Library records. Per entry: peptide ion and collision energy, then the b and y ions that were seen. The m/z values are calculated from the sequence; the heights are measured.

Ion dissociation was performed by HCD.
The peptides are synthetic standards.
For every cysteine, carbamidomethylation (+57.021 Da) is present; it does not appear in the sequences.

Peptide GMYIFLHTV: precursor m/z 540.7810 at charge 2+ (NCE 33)
Mz=110.071 | intensity=38 | ion=imm. H
Mz=118.086 | intensity=2 | ion=y(1)
Mz=189.069 | intensity=40 | ion=b(2)
Mz=219.134 | intensity=10 | ion=y(2)
Mz=308.676 | intensity=2 | ion=y(5)^2
Mz=352.133 | intensity=50 | ion=b(3)
Mz=356.193 | intensity=100 | ion=y(3)
Mz=465.217 | intensity=3 | ion=b(4)
Mz=469.277 | intensity=25 | ion=y(4)
Mz=616.345 | intensity=96 | ion=y(5)
Mz=729.429 | intensity=51 | ion=y(6)
Mz=862.428 | intensity=1 | ion=b(7)
Mz=892.493 | intensity=32 | ion=y(7)

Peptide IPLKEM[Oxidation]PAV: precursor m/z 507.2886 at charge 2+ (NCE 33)
Mz=118.086 | intensity=11 | ion=y(1)
Mz=189.123 | intensity=6 | ion=y(2)
Mz=211.144 | intensity=31 | ion=b(2)
Mz=286.176 | intensity=33 | ion=y(3)
Mz=324.228 | intensity=2 | ion=b(3)
Mz=364.704 | intensity=4 | ion=b(6)^2
Mz=402.220 | intensity=1 | ion=y(7)^2
Mz=413.231 | intensity=4 | ion=b(7)^2
Mz=433.212 | intensity=7 | ion=y(4)
Mz=448.749 | intensity=13 | ion=b(8)^2
Mz=450.747 | intensity=100 | ion=y(8)^2
Mz=452.323 | intensity=2 | ion=b(4)
Mz=562.254 | intensity=3 | ion=y(5)
Mz=581.366 | intensity=3 | ion=b(5)
Mz=690.349 | intensity=24 | ion=y(6)
Mz=728.401 | intensity=14 | ion=b(6)
Mz=803.433 | intensity=30 | ion=y(7)
Mz=896.491 | intensity=2 | ion=b(8)
Mz=900.486 | intensity=35 | ion=y(8)

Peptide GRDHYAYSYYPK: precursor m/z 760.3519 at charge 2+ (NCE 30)
Mz=147.113 | intensity=11 | ion=y(1)
Mz=214.130 | intensity=2 | ion=b(2)
Mz=244.166 | intensity=100 | ion=y(2)
Mz=329.157 | intensity=7 | ion=b(3)
Mz=350.662 | intensity=3 | ion=b(6)^2
Mz=407.229 | intensity=16 | ion=y(3)
Mz=432.193 | intensity=8 | ion=b(7)^2
Mz=466.216 | intensity=2 | ion=b(4)
Mz=475.709 | intensity=15 | ion=b(8)^2
Mz=557.241 | intensity=9 | ion=b(9)^2
Mz=638.773 | intensity=6 | ion=b(10)^2
Mz=657.324 | intensity=3 | ion=y(5)
Mz=700.316 | intensity=7 | ion=b(6)
Mz=863.379 | intensity=5 | ion=b(7)
Mz=950.411 | intensity=7 | ion=b(8)
Mz=1113.475 | intensity=24 | ion=b(9)
Mz=1276.538 | intensity=51 | ion=b(10)

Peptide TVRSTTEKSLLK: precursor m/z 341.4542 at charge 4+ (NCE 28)
Mz=147.113 | intensity=100 | ion=y(1)
Mz=201.123 | intensity=27 | ion=b(2)
Mz=260.197 | intensity=44 | ion=y(2)
Mz=373.281 | intensity=19 | ion=y(3)
Mz=409.753 | intensity=11 | ion=y(7)^2
Mz=421.254 | intensity=58 | ion=y(11)^3
Mz=460.313 | intensity=50 | ion=y(4)
Mz=545.304 | intensity=18 | ion=b(5)
Mz=588.408 | intensity=26 | ion=y(5)
Mz=646.352 | intensity=12 | ion=b(6)
Mz=717.451 | intensity=16 | ion=y(6)

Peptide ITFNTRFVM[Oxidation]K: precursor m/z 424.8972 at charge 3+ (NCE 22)
Mz=147.113 | intensity=1 | ion=y(1)
Mz=215.139 | intensity=9 | ion=b(2)
Mz=294.148 | intensity=1 | ion=y(2)
Mz=393.217 | intensity=1 | ion=y(3)
Mz=399.221 | intensity=1 | ion=y(6)^2
Mz=456.242 | intensity=4 | ion=y(7)^2
Mz=490.272 | intensity=1 | ion=b(8)^2
Mz=529.776 | intensity=65 | ion=y(8)^2
Mz=540.285 | intensity=1 | ion=y(4)
Mz=563.789 | intensity=1 | ion=b(9)^2
Mz=580.300 | intensity=100 | ion=y(9)^2
Mz=696.386 | intensity=1 | ion=y(5)
Mz=797.434 | intensity=1 | ion=y(6)
Mz=911.477 | intensity=1 | ion=y(7)

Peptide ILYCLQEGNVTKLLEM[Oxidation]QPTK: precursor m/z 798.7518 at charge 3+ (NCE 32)
Mz=147.113 | intensity=5 | ion=y(1)
Mz=227.175 | intensity=100 | ion=b(2)
Mz=248.160 | intensity=6 | ion=y(2)
Mz=345.213 | intensity=61 | ion=y(3)
Mz=390.239 | intensity=11 | ion=b(3)
Mz=473.272 | intensity=8 | ion=y(4)
Mz=550.269 | intensity=10 | ion=b(4)
Mz=552.310 | intensity=2 | ion=y(9)^2
Mz=602.834 | intensity=7 | ion=y(10)^2
Mz=620.307 | intensity=21 | ion=y(5)
Mz=709.390 | intensity=4 | ion=y(12)^2
Mz=737.900 | intensity=26 | ion=y(13)^2
Mz=749.350 | intensity=27 | ion=y(6)
Mz=802.422 | intensity=30 | ion=y(14)^2
Mz=862.434 | intensity=29 | ion=y(7)
Mz=866.451 | intensity=48 | ion=y(15)^2
Mz=922.993 | intensity=81 | ion=y(16)^2
Mz=975.518 | intensity=27 | ion=y(8)
Mz=1003.008 | intensity=65 | ion=y(17)^2
Mz=1084.540 | intensity=94 | ion=y(18)^2
Mz=1103.613 | intensity=10 | ion=y(9)
Mz=1141.082 | intensity=15 | ion=y(19)^2
Mz=1204.661 | intensity=23 | ion=y(10)
Mz=1303.729 | intensity=5 | ion=y(11)
Mz=1419.730 | intensity=2 | ion=b(12)
Mz=1474.793 | intensity=5 | ion=y(13)

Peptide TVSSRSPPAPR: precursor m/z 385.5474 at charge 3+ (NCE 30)
Mz=175.119 | intensity=5 | ion=y(1)
Mz=201.123 | intensity=6 | ion=b(2)
Mz=272.172 | intensity=2 | ion=y(2)
Mz=343.209 | intensity=1 | ion=y(3)
Mz=434.243 | intensity=2 | ion=y(8)^2
Mz=440.262 | intensity=4 | ion=y(4)
Mz=477.759 | intensity=100 | ion=y(9)^2
Mz=527.294 | intensity=11 | ion=y(10)^2
Mz=537.314 | intensity=7 | ion=y(5)
Mz=624.346 | intensity=4 | ion=y(6)

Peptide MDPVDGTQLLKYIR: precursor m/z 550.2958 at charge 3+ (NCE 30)
Mz=175.119 | intensity=5 | ion=y(1)
Mz=247.075 | intensity=23 | ion=b(2)
Mz=288.203 | intensity=2 | ion=y(2)
Mz=290.184 | intensity=2 | ion=y(4)^2
Mz=344.127 | intensity=1 | ion=b(3)
Mz=346.726 | intensity=2 | ion=y(5)^2
Mz=403.268 | intensity=1 | ion=y(6)^2
Mz=443.196 | intensity=1 | ion=b(4)
Mz=451.266 | intensity=13 | ion=y(3)
Mz=467.298 | intensity=2 | ion=y(7)^2
Mz=517.821 | intensity=2 | ion=y(8)^2
Mz=546.332 | intensity=25 | ion=y(9)^2
Mz=579.361 | intensity=14 | ion=y(4)
Mz=603.846 | intensity=97 | ion=y(10)^2
Mz=653.380 | intensity=48 | ion=y(11)^2
Mz=692.445 | intensity=13 | ion=y(5)
Mz=701.906 | intensity=100 | ion=y(12)^2
Mz=759.420 | intensity=17 | ion=y(13)^2
Mz=805.529 | intensity=8 | ion=y(6)
Mz=933.588 | intensity=5 | ion=y(7)
Mz=1034.636 | intensity=1 | ion=y(8)
Mz=1091.657 | intensity=5 | ion=y(9)
Mz=1206.684 | intensity=11 | ion=y(10)
Mz=1305.753 | intensity=2 | ion=y(11)

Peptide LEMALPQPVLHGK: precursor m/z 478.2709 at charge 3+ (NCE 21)
Mz=243.134 | intensity=62 | ion=b(2)
Mz=325.703 | intensity=24 | ion=y(6)^2
Mz=341.193 | intensity=3 | ion=y(3)
Mz=374.174 | intensity=5 | ion=b(3)
Mz=438.259 | intensity=76 | ion=y(8)^2
Mz=445.212 | intensity=19 | ion=b(4)
Mz=454.277 | intensity=7 | ion=y(4)
Mz=494.801 | intensity=19 | ion=y(9)^2
Mz=530.319 | intensity=22 | ion=y(10)^2
Mz=553.346 | intensity=3 | ion=y(5)
Mz=558.296 | intensity=36 | ion=b(5)
Mz=595.839 | intensity=97 | ion=y(11)^2
Mz=650.398 | intensity=100 | ion=y(6)
Mz=655.348 | intensity=9 | ion=b(6)
Mz=660.361 | intensity=19 | ion=y(12)^2
Mz=778.457 | intensity=3 | ion=y(7)
Mz=783.407 | intensity=4 | ion=b(7)
Mz=875.510 | intensity=34 | ion=y(8)

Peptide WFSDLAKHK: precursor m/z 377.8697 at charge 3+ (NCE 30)
Mz=147.113 | intensity=36 | ion=y(1)
Mz=242.156 | intensity=11 | ion=y(4)^2
Mz=284.172 | intensity=100 | ion=y(2)
Mz=298.698 | intensity=35 | ion=y(5)^2
Mz=334.155 | intensity=3 | ion=b(2)
Mz=356.211 | intensity=20 | ion=y(6)^2
Mz=399.727 | intensity=41 | ion=y(7)^2
Mz=412.267 | intensity=36 | ion=y(3)
Mz=421.187 | intensity=3 | ion=b(3)
Mz=473.261 | intensity=36 | ion=y(8)^2
Mz=483.304 | intensity=80 | ion=y(4)
Mz=596.388 | intensity=32 | ion=y(5)
Mz=711.415 | intensity=40 | ion=y(6)
Mz=798.447 | intensity=51 | ion=y(7)

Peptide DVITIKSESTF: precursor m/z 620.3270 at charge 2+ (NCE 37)
Mz=166.086 | intensity=68 | ion=y(1)
Mz=215.103 | intensity=100 | ion=b(2)
Mz=267.134 | intensity=20 | ion=y(2)
Mz=328.187 | intensity=18 | ion=b(3)
Mz=354.166 | intensity=3 | ion=y(3)
Mz=429.234 | intensity=22 | ion=b(4)
Mz=542.318 | intensity=2 | ion=b(5)
Mz=570.241 | intensity=2 | ion=y(5)
Mz=698.336 | intensity=45 | ion=y(6)
Mz=757.445 | intensity=3 | ion=b(7)
Mz=811.420 | intensity=17 | ion=y(7)
Mz=886.488 | intensity=1 | ion=b(8)
Mz=912.467 | intensity=18 | ion=y(8)
Mz=973.520 | intensity=1 | ion=b(9)
Mz=1025.551 | intensity=5 | ion=y(9)

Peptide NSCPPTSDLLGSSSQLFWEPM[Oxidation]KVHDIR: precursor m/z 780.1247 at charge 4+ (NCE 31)
Mz=175.119 | intensity=29 | ion=y(1)
Mz=202.082 | intensity=14 | ion=b(2)
Mz=288.203 | intensity=100 | ion=y(2)
Mz=362.113 | intensity=49 | ion=b(3)
Mz=403.230 | intensity=12 | ion=y(3)
Mz=506.274 | intensity=26 | ion=y(8)^2
Mz=540.289 | intensity=20 | ion=y(4)
Mz=630.317 | intensity=6 | ion=y(15)^3
Mz=639.357 | intensity=9 | ion=y(5)
Mz=663.835 | intensity=15 | ion=y(10)^2
Mz=737.369 | intensity=33 | ion=y(11)^2
Mz=793.911 | intensity=22 | ion=y(12)^2
Mz=857.940 | intensity=8 | ion=y(13)^2
Mz=859.325 | intensity=35 | ion=b(8)
Mz=901.456 | intensity=19 | ion=y(14)^2
Mz=914.488 | intensity=9 | ion=y(7)
Mz=919.462 | intensity=52 | ion=y(24)^3
Mz=944.972 | intensity=11 | ion=y(15)^2
Mz=972.409 | intensity=29 | ion=b(9)
Mz=988.488 | intensity=16 | ion=y(16)^2
Mz=1011.540 | intensity=34 | ion=y(8)
Mz=1016.999 | intensity=80 | ion=y(17)^2
Mz=1073.541 | intensity=23 | ion=y(18)^2
Mz=1140.583 | intensity=19 | ion=y(9)
Mz=1326.662 | intensity=10 | ion=y(10)

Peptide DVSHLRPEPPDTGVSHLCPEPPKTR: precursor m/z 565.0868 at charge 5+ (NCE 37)
Mz=175.119 | intensity=17 | ion=y(1)
Mz=215.103 | intensity=13 | ion=b(2)
Mz=251.161 | intensity=13 | ion=y(4)^2
Mz=276.167 | intensity=10 | ion=y(2)
Mz=299.687 | intensity=56 | ion=y(5)^2
Mz=354.693 | intensity=4 | ion=b(6)^2
Mz=404.262 | intensity=15 | ion=y(3)
Mz=412.735 | intensity=5 | ion=y(7)^2
Mz=439.194 | intensity=6 | ion=b(4)
Mz=441.228 | intensity=3 | ion=y(11)^3
Mz=467.741 | intensity=16 | ion=b(8)^2
Mz=492.750 | intensity=9 | ion=y(8)^2
Mz=493.258 | intensity=4 | ion=y(13)^3
Mz=501.314 | intensity=90 | ion=y(4)
Mz=516.267 | intensity=14 | ion=b(9)^2
Mz=549.292 | intensity=2 | ion=y(9)^2
Mz=552.278 | intensity=5 | ion=b(5)
Mz=564.793 | intensity=3 | ion=b(10)^2
Mz=575.617 | intensity=8 | ion=b(16)^3
Mz=598.367 | intensity=100 | ion=y(5)
Mz=613.311 | intensity=6 | ion=b(17)^3
Mz=617.822 | intensity=5 | ion=y(10)^2
Mz=622.307 | intensity=18 | ion=b(11)^2
Mz=629.984 | intensity=4 | ion=y(17)^3
Mz=661.338 | intensity=8 | ion=y(11)^2
Mz=666.655 | intensity=11 | ion=b(18)^3
Mz=672.831 | intensity=2 | ion=b(12)^2
Mz=701.341 | intensity=16 | ion=b(13)^2
Mz=708.379 | intensity=6 | ion=b(6)
Mz=727.410 | intensity=3 | ion=y(6)
Mz=739.383 | intensity=2 | ion=y(13)^2
Mz=750.876 | intensity=4 | ion=b(14)^2
Mz=757.383 | intensity=2 | ion=y(20)^3
Mz=789.906 | intensity=4 | ion=y(14)^2
Mz=794.392 | intensity=11 | ion=b(15)^2
Mz=795.078 | intensity=2 | ion=y(21)^3
Mz=805.432 | intensity=5 | ion=b(7)
Mz=824.462 | intensity=33 | ion=y(7)
Mz=847.420 | intensity=3 | ion=y(15)^2
Mz=849.420 | intensity=2 | ion=b(23)^3
Mz=862.921 | intensity=3 | ion=b(16)^2
Mz=895.946 | intensity=4 | ion=y(16)^2
Mz=919.463 | intensity=2 | ion=b(17)^2
Mz=934.474 | intensity=13 | ion=b(8)
Mz=984.493 | intensity=13 | ion=y(8)
Mz=1097.577 | intensity=6 | ion=y(9)

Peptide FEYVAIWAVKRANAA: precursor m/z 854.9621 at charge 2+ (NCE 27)
Mz=277.118 | intensity=51 | ion=b(2)
Mz=346.172 | intensity=2 | ion=y(4)
Mz=440.182 | intensity=63 | ion=b(3)
Mz=493.780 | intensity=5 | ion=y(9)^2
Mz=502.273 | intensity=22 | ion=y(5)
Mz=539.250 | intensity=18 | ion=b(4)
Mz=550.322 | intensity=9 | ion=y(10)^2
Mz=585.841 | intensity=17 | ion=y(11)^2
Mz=610.287 | intensity=41 | ion=b(5)
Mz=630.368 | intensity=20 | ion=y(6)
Mz=635.375 | intensity=17 | ion=y(12)^2
Mz=682.380 | intensity=6 | ion=b(11)^2
Mz=716.907 | intensity=36 | ion=y(13)^2
Mz=717.898 | intensity=12 | ion=b(12)^2
Mz=723.371 | intensity=19 | ion=b(6)
Mz=729.437 | intensity=25 | ion=y(7)
Mz=774.920 | intensity=10 | ion=b(13)^2
Mz=781.428 | intensity=5 | ion=y(14)^2
Mz=800.474 | intensity=56 | ion=y(8)
Mz=810.438 | intensity=7 | ion=b(14)^2
Mz=909.451 | intensity=8 | ion=b(7)
Mz=980.488 | intensity=6 | ion=b(8)
Mz=986.553 | intensity=100 | ion=y(9)
Mz=1079.556 | intensity=3 | ion=b(9)
Mz=1099.637 | intensity=41 | ion=y(10)
Mz=1170.674 | intensity=50 | ion=y(11)
Mz=1269.743 | intensity=10 | ion=y(12)
Mz=1432.806 | intensity=5 | ion=y(13)